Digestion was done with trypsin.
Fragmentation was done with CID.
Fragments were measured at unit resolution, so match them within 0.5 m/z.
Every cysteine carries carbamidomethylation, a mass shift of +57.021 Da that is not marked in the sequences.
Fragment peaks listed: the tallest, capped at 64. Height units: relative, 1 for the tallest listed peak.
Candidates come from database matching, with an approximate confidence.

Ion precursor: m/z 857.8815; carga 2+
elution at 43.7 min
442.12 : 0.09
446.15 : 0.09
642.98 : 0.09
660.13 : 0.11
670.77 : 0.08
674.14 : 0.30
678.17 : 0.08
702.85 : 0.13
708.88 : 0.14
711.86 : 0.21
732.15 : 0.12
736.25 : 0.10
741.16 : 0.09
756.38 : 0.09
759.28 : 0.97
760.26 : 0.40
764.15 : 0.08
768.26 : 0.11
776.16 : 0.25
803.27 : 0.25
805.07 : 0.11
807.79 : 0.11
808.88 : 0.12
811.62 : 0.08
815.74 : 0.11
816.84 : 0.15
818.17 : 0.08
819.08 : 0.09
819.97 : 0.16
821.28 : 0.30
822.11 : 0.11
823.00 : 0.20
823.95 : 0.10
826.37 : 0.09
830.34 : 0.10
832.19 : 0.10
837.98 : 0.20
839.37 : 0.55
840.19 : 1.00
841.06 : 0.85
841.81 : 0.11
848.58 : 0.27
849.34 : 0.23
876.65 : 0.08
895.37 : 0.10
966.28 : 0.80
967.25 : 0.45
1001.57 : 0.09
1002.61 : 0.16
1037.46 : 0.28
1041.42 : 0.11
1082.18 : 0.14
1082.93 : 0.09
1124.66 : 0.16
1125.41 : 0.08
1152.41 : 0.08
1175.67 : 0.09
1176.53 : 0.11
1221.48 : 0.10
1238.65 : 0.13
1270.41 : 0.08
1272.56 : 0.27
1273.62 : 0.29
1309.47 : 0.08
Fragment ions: 446.15 = y4, 660.13 = b6-H2O, 674.14 = y6, 678.17 = b6, 732.15 = b7-NH3, 803.27 = y7, 966.28 = y8, 967.25 = y8 isotope, 1037.46 = y9, 1041.42 = b9, 1221.48 = y11-NH3, 1238.65 = y11, 1309.47 = y12
Candidates:
- FEEANSAYEDLNQGK - 0.99
Intensity explained: 23% | Bonds covered: 7 of 14 | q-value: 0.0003 | Measured neutral mass: 1713.748 Da | Order not shown by the fragments: F1-E3, N5-S6, D10-L11, N12-K15